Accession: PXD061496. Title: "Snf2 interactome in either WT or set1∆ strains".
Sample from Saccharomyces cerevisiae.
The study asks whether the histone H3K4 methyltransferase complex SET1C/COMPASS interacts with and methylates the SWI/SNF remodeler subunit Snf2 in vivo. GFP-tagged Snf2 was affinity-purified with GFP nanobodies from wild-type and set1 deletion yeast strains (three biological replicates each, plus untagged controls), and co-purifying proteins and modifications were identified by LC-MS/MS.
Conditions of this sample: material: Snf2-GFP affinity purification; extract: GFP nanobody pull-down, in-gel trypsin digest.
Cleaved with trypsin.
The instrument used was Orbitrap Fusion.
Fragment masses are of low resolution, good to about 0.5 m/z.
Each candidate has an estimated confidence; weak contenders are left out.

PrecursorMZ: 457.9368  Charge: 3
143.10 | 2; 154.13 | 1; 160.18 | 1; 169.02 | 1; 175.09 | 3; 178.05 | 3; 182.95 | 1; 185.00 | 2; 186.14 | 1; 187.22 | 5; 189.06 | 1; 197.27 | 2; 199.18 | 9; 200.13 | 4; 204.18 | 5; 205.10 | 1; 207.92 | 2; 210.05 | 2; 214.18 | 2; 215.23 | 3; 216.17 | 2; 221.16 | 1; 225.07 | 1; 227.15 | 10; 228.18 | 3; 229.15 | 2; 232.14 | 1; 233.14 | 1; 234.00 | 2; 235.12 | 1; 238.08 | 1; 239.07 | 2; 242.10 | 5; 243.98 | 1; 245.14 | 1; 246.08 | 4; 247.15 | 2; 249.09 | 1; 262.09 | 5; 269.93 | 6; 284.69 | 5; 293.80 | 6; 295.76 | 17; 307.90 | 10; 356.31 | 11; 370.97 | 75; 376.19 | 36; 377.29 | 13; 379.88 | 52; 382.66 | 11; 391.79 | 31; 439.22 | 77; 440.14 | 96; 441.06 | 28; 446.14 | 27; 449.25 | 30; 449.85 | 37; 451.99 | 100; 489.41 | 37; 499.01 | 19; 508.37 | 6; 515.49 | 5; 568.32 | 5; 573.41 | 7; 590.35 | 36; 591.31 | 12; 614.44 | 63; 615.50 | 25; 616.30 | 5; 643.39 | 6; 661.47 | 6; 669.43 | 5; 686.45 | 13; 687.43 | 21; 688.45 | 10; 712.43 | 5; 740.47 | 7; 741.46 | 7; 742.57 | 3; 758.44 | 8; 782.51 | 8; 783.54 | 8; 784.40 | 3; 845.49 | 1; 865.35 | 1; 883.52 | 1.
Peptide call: SVAIENSGIRVVK
Reliability: 0.80
Measured neutral mass: 1370.789 Da
Peak labels: 246.08 (y2) | 614.44 (y5) | 187.22 (b2) | 307.90 (b6++ or y5++) | 379.88 (y7++ or b8++) | 451.99 (p-H2O+++) | 615.50 (y5 iso1)